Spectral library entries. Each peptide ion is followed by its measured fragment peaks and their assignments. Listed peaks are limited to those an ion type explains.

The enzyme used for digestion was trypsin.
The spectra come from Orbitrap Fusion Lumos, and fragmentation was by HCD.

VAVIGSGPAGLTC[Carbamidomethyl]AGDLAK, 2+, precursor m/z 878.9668
mz 129.102; h 18; ion y1-H2O
mz 143.118; h 24; ion a2
mz 147.113; h 21; ion y1
mz 171.113; h 65; ion b2
mz 270.182; h 100; ion b3
mz 341.220; h 16; ion int. AVIG
mz 744.384; h 16; ion y16++
mz 835.400; h 32; ion y8
mz 1005.506; h 42; ion y10
mz 1173.598; h 50; ion y12
mz 1230.619; h 37; ion y13
mz 1317.650; h 22; ion y14
mz 1374.672; h 52; ion y15
Reliability: 0.99